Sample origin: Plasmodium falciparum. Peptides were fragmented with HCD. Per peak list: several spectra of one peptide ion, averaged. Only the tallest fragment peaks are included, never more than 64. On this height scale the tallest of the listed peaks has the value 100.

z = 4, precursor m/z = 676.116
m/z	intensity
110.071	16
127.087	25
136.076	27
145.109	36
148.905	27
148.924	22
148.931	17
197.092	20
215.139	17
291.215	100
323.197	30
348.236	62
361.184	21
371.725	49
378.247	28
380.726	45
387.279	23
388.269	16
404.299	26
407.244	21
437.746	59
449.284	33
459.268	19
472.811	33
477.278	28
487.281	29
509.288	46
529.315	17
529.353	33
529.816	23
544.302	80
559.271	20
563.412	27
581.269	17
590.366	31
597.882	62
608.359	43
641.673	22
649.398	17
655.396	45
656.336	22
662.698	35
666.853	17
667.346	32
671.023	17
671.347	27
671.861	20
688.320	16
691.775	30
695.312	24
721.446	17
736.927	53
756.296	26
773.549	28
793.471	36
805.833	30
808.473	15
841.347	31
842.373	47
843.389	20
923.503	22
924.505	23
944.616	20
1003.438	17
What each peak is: {"110.071": "imm(H)", "136.076": "imm(Y)", "145.109": "tag ion", "291.215": "y_1", "387.279": "y_4(2+)", "472.811": "y_6(2+)", "529.315": "y_11(3+)", "529.353": "y_7(2+)", "559.271": "b_3", "563.412": "y_2", "597.882": "y_8(2+)", "655.396": "y_9(2+)", "671.861": "precursor-NH3(4+)", "688.320": "b_4", "736.927": "y_10(2+)", "773.549": "y_4", "793.471": "y_11(2+)", "944.616": "y_6", "1003.438": "b_7"}
Suggested sequence: (+144.10)-HYNENSNILYDHLGNPIK(+144.10)K(+144.10)
Assignment confidence: confident
PTMs: an iTRAQ 4-plex tag on the N-terminus, an iTRAQ 4-plex tag on K18 and an iTRAQ 4-plex tag on K19
Molecular formula: C113[13C]9H189N32[15N]3O34
Matched intensity: 33%
Bonds covered: 12 of 18